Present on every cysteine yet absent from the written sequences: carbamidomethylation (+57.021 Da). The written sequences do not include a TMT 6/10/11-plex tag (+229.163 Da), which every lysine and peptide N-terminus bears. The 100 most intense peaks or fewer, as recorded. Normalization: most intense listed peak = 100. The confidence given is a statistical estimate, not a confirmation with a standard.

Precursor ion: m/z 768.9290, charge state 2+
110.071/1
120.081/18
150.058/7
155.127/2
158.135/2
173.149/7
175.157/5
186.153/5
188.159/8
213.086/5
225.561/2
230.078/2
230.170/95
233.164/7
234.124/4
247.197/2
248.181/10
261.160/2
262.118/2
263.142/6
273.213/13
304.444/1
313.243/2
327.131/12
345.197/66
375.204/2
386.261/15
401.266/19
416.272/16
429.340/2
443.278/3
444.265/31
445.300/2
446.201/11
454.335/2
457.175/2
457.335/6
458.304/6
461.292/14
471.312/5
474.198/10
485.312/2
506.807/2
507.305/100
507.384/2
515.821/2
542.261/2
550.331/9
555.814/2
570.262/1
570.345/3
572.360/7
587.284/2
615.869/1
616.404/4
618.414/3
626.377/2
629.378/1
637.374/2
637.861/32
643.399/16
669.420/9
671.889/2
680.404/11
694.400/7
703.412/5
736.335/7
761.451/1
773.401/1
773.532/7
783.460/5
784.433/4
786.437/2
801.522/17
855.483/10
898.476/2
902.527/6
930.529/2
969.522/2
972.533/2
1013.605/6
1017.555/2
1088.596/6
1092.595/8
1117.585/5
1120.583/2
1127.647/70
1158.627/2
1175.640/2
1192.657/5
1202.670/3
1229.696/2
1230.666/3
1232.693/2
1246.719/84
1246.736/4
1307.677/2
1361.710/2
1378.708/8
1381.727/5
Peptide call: DVKPDNFLM
Probability correct: 99%
Alternative assignments: none close
Elemental formula: C64[13C]8H115N13[15N]2O19S; Precursor neutral mass: 1535.843 Da
Interpreted peaks: immonium F = 120.081, y1 = 150.058, internal-PD = 213.086, internal-DN = 230.078, cleaved tag = 230.170, internal-FL-28 = 233.164, internal-NF-28 = 234.124, internal-FL = 261.160, internal-NF = 262.118, y2 = 263.142, internal-PDN = 327.131, b1 = 345.197, internal-NFL = 375.204, a2 = 416.272, internal-VK-28 = 429.340, b2 = 444.265, internal-VK = 457.335, internal-PDNF = 474.198, b5^2 = 507.305, b6-17^2 = 555.814, internal-KPD = 570.345, internal-PDNFL = 587.284, b7^2 = 637.861, b8^2 = 694.400, y6 = 736.335, a3 = 773.532, b3 = 801.522, b5 = 1013.605, b6 = 1127.647, y8-17 = 1175.640, y8 = 1192.657

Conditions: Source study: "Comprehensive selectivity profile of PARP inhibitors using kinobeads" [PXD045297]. Material from Homo sapiens was analysed. Conditions of this sample: material: lysate mix of HEK293, K-562, HepG2 cells and placenta; method: kinobeads pull-down, TMT labelled. Peptides were generated by digestion with trypsin.